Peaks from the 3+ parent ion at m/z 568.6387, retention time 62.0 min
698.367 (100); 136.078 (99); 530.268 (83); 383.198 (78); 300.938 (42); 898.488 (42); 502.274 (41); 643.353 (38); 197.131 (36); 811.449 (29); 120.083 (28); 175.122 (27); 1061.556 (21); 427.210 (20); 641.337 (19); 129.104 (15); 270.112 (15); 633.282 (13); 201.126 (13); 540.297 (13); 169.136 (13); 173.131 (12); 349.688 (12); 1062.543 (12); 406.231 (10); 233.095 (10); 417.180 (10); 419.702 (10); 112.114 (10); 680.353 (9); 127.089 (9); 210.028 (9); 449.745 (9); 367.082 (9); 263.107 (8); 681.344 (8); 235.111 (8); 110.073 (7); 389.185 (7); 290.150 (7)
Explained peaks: 175.122 is y1, 290.150 is y2, 427.210 is y3, 540.297 is y4, 698.367 is y6, 349.688 is y6++, 811.449 is y7, 406.231 is y7++, 898.488 is y8, 449.745 is y8++, 1061.556 is y9, 197.131 is b2, 383.198 is b4, 530.268 is b5, 643.353 is b6, 680.353 is y6-H2O, 681.344 is y6-NH3, 112.114 is a1, 169.136 is a2, 502.274 is a5, 173.131 is int SL-CO, 201.126 is int SL, 235.111 is int DF-CO, 263.107 is int DF, 110.073 is imm H, 120.083 is imm F, 136.078 is imm Y
Candidate peptides:
- (+26)-IGADFLYSLGTLHDR (probable)
Calculated mass: 1702.8679 Da
Matched intensity: 81%
Bonds covered: 11 of 14
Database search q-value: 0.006
Measured neutral mass: 1702.894 Da

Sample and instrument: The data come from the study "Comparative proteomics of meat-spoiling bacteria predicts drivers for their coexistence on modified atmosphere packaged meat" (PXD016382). Experimental condition: material: bacterial cells; medium: meat simulation medium; time: exponential growth phase. Proteins were proteolysed with trypsin. Fragmentation was carried out by HCD, with Q Exactive HF-X as the instrument.